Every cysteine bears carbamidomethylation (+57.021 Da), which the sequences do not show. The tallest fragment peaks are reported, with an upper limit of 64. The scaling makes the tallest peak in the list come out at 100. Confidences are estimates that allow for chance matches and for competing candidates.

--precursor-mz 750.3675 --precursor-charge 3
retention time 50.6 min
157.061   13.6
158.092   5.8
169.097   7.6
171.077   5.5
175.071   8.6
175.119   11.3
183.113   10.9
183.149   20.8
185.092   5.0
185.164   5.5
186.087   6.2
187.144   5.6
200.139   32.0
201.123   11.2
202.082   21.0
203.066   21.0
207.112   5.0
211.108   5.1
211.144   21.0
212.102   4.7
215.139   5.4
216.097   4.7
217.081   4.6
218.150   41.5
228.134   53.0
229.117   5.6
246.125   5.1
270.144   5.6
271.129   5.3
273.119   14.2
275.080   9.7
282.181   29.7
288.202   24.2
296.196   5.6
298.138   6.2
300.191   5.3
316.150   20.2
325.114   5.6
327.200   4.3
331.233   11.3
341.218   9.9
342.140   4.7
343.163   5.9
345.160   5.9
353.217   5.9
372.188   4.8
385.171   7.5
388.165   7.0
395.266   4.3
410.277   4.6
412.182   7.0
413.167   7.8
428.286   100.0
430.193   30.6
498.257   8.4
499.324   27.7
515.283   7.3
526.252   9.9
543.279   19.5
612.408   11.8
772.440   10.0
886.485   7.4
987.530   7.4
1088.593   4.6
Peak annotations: y2 = 218.150, y3 = 331.233, y4 = 428.286, y5 = 499.324, y6 = 612.408, y7 = 772.440, y8 = 886.485, y9 = 987.530, b2 = 203.066, b3 = 316.150, b4 = 430.193, b5 = 543.279, y2-H2O = 200.139, y2-NH3 = 201.123, y4-H2O = 410.277, b3-H2O = 298.138, b4-H2O = 412.182, b4-NH3 = 413.167, b5-NH3 = 526.252, a2 = 175.071, a5 = 515.283, internal NA-CO = 158.092, internal AP = 169.097, internal PL-CO = 183.149, internal NA = 186.087, internal SN = 202.082, internal PL = 211.144, internal TN = 216.097, internal LN = 228.134, internal DL = 229.117, internal SNA = 273.119, internal NC = 275.080, internal LAP = 282.181, internal IVS = 300.191, internal NIV = 327.200, internal LNI = 341.218, internal DLN = 343.163, internal CLA = 345.160, internal APLA = 353.217, internal VSNA = 372.188, internal NCL = 388.165, internal LAPL = 395.266
Possible identities:
1. SDLNIVSNASCTTNCLAPLAK: 99%
Mods: only the fixed ones; Theoretical neutral mass: 2248.0828 Da; Mass error: -0.9 ppm; Intensity explained: 81%; Bonds covered: 12 of 20; Observed mass: 2248.081 Da

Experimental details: Protein digestion was performed with trypsin. Fragmentation was carried out by HCD.